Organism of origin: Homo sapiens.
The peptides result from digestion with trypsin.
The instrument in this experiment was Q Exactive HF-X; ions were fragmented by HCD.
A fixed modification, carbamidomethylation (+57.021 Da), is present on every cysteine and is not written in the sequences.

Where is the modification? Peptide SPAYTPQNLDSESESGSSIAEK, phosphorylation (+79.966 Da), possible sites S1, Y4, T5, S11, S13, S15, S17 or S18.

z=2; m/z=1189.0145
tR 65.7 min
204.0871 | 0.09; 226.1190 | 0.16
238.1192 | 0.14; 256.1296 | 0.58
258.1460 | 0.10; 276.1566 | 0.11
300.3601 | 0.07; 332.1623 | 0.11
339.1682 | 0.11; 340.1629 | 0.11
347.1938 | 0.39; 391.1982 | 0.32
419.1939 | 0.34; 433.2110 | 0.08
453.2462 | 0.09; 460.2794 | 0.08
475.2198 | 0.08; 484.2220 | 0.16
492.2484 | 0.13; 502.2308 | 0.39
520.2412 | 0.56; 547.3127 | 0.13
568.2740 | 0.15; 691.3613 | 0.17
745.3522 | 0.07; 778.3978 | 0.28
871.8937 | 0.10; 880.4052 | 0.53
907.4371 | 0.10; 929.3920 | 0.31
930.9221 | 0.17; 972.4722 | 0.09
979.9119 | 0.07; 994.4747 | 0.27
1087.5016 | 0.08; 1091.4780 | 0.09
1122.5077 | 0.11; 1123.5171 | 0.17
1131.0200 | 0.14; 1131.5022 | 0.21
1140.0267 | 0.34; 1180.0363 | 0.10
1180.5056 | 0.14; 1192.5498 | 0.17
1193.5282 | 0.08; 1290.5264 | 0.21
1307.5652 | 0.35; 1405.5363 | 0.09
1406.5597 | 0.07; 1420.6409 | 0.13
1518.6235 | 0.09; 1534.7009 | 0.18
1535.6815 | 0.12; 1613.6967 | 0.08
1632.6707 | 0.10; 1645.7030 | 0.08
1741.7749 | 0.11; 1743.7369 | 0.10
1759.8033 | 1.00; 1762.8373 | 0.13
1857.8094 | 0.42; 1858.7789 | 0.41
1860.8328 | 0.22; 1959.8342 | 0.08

Localized to S11: SPAYTPQNLDS[Phospho]ESESGSSIAEK. The evidence from y10 at 994.4747 and y11 at 1123.5171 fits S11 and not S13. The ion evidence from y8 at 778.3978, y10 at 994.4747 and y11 at 1123.5171 matches a modified S11 and not a modification on S15. Ion evidence (b5 at 520.2412, y17++ at 929.3920 and y12 at 1290.5264) fits S11, not T5.

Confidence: 0.98
Annotated peaks:
1759.8033 → y17-H3PO4
256.1296 → b3
520.2412 → b5
880.4052 → y17-H3PO4++
347.1938 → y3
502.2308 → b5-H2O
1307.5652 → y13-H3PO4
419.1939 → b4
1140.0267 → precursor-H3PO4++
391.1982 → a4
929.3920 → y17++
778.3978 → y8
994.4747 → y10
1860.8328 → y18-H3PO4
1290.5264 → y12
1534.7009 → y15-H3PO4
1123.5171 → y11
1192.5498 → y12-H3PO4
691.3613 → y7
930.9221 → y18-H3PO4++
226.1190 → internal PQ
568.2740 → internal PQNLD
1180.5056 → precursor-NH3++
238.1192 → b3-H2O
492.2484 → a5
547.3127 → y5
1420.6409 → y14-H3PO4
340.1629 → internal PQN
332.1623 → internal PAY
276.1566 → y2
907.4371 → y9
1632.6707 → y15
258.1460 → y2-H2O
972.4722 → b9
1518.6235 → y14
1405.5363 → y13
453.2462 → internal PQNL
433.2110 → internal PAYT
460.2794 → y4
1645.7030 → b16-H3PO4
1087.5016 → b10
745.3522 → b7
979.9119 → y18++